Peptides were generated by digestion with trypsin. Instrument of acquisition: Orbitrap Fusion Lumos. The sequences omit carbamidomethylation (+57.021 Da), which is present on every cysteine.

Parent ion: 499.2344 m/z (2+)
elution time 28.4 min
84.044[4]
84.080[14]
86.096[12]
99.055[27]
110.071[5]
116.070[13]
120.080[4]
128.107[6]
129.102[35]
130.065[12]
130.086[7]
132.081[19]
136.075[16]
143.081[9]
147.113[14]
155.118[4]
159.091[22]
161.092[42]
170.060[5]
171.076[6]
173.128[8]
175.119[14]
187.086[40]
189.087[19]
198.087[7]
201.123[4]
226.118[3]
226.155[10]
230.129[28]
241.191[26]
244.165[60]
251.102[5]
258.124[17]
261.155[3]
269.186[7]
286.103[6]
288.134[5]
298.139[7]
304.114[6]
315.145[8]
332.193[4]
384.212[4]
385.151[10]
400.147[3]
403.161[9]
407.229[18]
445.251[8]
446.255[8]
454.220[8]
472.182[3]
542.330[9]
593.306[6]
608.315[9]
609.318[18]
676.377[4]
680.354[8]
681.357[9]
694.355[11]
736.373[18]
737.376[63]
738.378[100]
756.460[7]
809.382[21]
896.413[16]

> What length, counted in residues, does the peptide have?
Residue count: 8.

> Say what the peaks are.
147.113 is y1 | 244.165 is y2 | 407.229 is y3 | 593.306 is y4 | 694.355 is y5 | 809.382 is y6 | 896.413 is y7 | 189.087 is b2 | 304.114 is b3 | 129.102 is y1-H2O | 130.086 is y1-NH3 | 226.155 is y2-H2O | 171.076 is b2-H2O | 286.103 is b3-H2O | 161.092 is a2 | 385.151 is internal-DTW-H2O | 403.161 is internal-DTW | 84.080 is Imm-K-NH3 | 136.075 is Imm-Y | 159.091 is Imm-W

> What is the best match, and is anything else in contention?
#1 TSDTWYPK | firm, 99%

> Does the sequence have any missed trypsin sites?
No missed sites.

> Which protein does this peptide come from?
Peptidase M6 (CUB97_03000, A0A2M8M7Z6), residues 425 to 432; number of other genes with the same peptide: 13.

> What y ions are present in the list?
y1, y2, y3, y4, y5, y6 and y7.

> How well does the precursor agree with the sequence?
Since the calculated m/z is 499.2349, the error works out to -1.0 ppm.